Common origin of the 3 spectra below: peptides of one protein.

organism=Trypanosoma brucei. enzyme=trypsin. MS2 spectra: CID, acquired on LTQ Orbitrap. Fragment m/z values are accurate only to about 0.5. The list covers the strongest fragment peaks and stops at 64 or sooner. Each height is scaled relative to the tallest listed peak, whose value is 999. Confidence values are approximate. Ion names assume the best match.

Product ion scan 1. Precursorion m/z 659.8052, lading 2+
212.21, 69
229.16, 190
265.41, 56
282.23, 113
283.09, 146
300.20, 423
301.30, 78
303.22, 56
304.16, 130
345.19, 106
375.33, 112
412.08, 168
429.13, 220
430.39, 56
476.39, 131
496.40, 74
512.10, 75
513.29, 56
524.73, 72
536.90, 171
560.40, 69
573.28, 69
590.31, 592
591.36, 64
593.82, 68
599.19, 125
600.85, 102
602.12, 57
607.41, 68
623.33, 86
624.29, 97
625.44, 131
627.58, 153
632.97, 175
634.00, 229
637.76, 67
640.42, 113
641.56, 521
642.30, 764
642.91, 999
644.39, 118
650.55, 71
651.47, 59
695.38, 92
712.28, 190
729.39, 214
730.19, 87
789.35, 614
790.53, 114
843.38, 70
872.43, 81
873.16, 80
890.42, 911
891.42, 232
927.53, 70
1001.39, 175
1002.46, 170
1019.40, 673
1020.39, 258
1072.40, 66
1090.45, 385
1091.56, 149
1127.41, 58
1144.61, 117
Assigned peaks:
304.16 y2+
375.33 y3+
476.39 y4+
590.31 y5+
789.35 y7+
890.42 y8+
1019.40 y9+
1090.45 y10+
229.16 b2+
300.20 b3+
429.13 b4+
729.39 b7+
843.38 b8+
1144.61 b11+
573.28 y5-NH3+
644.39 y6-NH3+
872.43 y8-H2O+
1001.39 y9-H2O+
1072.40 y10-H2O+
593.82 y11-H2O++
212.21 b2-NH3+
282.23 b3-H2O+
283.09 b3-NH3+
412.08 b4-NH3+
512.10 b5-H2O+
640.42 b6-H2O+
712.28 b7-NH3+
927.53 b9-NH3+
1127.41 b11-NH3+
591.36 y5+ 13C
790.53 y7+ 13C
891.42 y8+ 13C
1020.39 y9+ 13C
1091.56 y10+ 13C
Candidate sequences:
#1 NNAETQANTAER - firm, 99%

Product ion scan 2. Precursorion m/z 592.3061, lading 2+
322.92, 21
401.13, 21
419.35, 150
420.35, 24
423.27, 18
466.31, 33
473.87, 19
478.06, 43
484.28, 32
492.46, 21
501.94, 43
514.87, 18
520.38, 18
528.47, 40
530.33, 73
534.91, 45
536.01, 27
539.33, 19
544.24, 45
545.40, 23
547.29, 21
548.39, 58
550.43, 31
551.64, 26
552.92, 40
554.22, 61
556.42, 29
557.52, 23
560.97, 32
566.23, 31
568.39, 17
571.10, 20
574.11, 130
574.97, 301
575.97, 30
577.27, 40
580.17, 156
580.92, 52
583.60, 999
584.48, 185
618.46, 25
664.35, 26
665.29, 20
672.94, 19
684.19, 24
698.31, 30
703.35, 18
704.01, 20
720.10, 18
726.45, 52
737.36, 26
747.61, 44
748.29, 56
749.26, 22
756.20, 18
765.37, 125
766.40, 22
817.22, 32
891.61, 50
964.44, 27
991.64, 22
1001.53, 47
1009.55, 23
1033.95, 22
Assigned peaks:
419.35 y3+
548.39 y4+
765.37 b6+
1009.55 b8+
530.33 y4-H2O+
891.61 y7-NH3+
618.46 b5-H2O+
991.64 b8-H2O+
583.60 precursor-H2O++
420.35 y3+ 13C
766.40 b6+ 13C
Candidate sequences:
#1 QFFGREPFR - firm, 99%

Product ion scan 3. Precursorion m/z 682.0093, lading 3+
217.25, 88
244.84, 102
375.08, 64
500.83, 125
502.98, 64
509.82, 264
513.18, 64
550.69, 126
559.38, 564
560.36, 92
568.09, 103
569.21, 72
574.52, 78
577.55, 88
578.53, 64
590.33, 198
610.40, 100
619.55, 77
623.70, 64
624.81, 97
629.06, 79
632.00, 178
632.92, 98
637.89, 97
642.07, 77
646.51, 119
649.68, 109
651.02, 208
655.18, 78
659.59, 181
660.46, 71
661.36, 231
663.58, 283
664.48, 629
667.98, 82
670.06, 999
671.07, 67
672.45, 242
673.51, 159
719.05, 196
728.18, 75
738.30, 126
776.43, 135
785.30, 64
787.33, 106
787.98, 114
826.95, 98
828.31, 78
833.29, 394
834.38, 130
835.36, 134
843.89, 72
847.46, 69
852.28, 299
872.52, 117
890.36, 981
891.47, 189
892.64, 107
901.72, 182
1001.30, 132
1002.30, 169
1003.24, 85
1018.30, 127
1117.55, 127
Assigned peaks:
375.08 y3+
590.33 y5+
661.36 y6+
890.36 y8+
738.30 y13++
787.33 y14++
852.28 y15++
901.72 y16++
513.18 b9++
728.18 b13++
785.30 b14++
835.36 b15++
872.52 y8-H2O+
619.55 b11-H2O++
719.05 b13-H2O++
891.47 y8+ 13C
Candidate sequences:
#1 ELVEVRNNAETQANTAER - firm, 99%

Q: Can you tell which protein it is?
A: Heat shock 70 kDa protein, mitochondrial, putative (Tb06.4F7.750, Q585X3).

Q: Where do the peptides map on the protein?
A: QFFGREPFR (375-383), ELVEVRNNAETQANTAER (551-568), NNAETQANTAER (557-568).

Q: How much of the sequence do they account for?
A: 27 of its 657 residues (4%).